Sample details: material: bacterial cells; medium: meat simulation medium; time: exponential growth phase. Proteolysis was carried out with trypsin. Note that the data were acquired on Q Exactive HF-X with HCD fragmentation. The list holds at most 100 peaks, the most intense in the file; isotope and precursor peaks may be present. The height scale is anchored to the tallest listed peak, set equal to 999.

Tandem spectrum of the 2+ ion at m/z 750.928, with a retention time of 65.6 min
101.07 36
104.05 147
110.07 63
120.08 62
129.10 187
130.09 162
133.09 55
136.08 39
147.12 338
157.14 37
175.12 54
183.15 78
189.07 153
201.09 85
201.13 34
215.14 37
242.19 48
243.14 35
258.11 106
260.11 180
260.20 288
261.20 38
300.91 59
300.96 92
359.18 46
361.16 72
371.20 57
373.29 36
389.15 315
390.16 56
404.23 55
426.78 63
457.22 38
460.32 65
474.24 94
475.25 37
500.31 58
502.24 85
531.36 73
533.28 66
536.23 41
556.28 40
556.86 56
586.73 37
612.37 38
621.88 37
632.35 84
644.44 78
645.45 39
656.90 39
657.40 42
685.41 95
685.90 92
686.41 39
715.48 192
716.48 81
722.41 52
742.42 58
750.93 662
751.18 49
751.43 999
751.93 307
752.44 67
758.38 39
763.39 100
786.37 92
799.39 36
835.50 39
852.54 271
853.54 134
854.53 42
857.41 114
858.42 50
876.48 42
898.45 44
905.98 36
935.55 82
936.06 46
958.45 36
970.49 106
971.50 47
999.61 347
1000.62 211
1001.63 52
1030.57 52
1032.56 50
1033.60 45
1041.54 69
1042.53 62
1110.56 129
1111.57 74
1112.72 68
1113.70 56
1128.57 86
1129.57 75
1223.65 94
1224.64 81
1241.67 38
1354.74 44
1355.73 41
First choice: MGAEIFHALASILK (secure)
Molecular formula: C69H113N17O18S
Theoretical neutral mass: 1499.8170 Da
Protein: Enolase (eno, A0A1D2K5L8)
Location: 181-194
Taxon: Brochothrix thermosphacta
Neutral mass: 1499.841 Da
Residues the ladder does not order: none
Peak assignments: imm. M at 104.05, imm. H at 110.07, imm. F at 120.08, y1-H2O at 129.10, y1-NH3 at 130.09, y1 at 147.12, b2 at 189.07, AE internal at 201.09, SI internal at 201.13, EI-CO internal at 215.14, y2-H2O at 242.19, EI internal at 243.14, GAE internal at 258.11, b3 at 260.11, y2 at 260.20, y2+i at 261.20, a4 at 361.16, GAEI internal at 371.20, y3 at 373.29, b4 at 389.15, b4+i at 390.16, y8(2+) at 426.78, y4 at 460.32, a5 at 474.24, a5+i at 475.25, y9(2+) at 500.31, b5 at 502.24, y5 at 531.36, y10(2+) at 556.86, y11-H2O(2+) at 612.37, y6 at 644.44, y6+i at 645.45, y12(2+) at 656.90, y12(2+)+i at 657.40, y13(2+) at 685.41, y13(2+)+i at 685.90, y7 at 715.48, precursor-NH3(2+) at 742.42, precursor(2+) at 750.93, precursor(2+)+i at 751.43, precursor(2+)+2i at 751.93, a7 at 758.38, b7 at 786.37, y8 at 852.54, b8 at 857.41, b8+i at 858.42, b9 at 970.49, b9+i at 971.50, y9 at 999.61, y9+i at 1000.62, y9+2i at 1001.63, b10 at 1041.54, b11-H2O at 1110.56, b11-H2O+i at 1111.57, b11 at 1128.57, b11+i at 1129.57, b12-H2O at 1223.65, b12-H2O+i at 1224.64, b13 at 1354.74